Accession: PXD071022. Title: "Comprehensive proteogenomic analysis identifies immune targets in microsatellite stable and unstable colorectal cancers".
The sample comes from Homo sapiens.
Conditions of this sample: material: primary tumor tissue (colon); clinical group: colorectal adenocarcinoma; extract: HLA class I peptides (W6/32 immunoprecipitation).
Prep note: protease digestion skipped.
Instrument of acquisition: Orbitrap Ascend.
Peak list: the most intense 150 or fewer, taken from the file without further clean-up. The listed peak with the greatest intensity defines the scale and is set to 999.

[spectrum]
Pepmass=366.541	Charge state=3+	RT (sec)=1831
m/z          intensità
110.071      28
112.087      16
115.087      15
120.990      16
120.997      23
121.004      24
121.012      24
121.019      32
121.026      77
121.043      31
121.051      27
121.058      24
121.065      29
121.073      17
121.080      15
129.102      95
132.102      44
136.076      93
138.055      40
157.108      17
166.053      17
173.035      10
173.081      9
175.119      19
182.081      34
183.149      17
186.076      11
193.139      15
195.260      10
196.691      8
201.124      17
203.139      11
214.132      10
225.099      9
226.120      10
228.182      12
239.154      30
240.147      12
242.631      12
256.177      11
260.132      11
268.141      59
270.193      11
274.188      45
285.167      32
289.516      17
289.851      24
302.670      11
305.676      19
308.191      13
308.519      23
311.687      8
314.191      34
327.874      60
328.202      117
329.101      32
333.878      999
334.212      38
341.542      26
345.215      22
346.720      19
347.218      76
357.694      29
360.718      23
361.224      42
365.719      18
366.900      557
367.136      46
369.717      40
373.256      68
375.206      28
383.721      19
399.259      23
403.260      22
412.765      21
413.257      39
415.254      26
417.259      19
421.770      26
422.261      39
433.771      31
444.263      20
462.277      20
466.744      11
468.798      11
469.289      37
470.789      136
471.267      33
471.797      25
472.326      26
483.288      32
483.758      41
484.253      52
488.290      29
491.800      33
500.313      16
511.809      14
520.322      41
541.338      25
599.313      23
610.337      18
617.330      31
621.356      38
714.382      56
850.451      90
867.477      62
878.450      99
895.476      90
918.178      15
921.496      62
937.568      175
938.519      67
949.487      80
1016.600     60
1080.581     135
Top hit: QRVPEREAL - fairly high, 90%
PTMs: none
Monoisotopic mass: 1096.5989 Da
Explained intensity: 15%
Bonds covered: 7 of 8
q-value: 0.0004
Species: Homo sapiens
Measured neutral mass: 1096.601 Da
Residues whose order the peaks leave open: Q1-R2
Fragment matches: immonium R-17 112.09, y1 132.10, y2 203.14, b2-17 268.14, b2 285.17, b5^2 305.68, y6^2 357.69, b6-17^2 375.21, b6^2 383.72, y4-17 471.27, b8^2 483.76, y4 488.29, y5-18 599.31, b5 610.34, y5 617.33, y6 714.38, a7 867.48, b7-17 878.45, b7 895.48, b8-17 949.49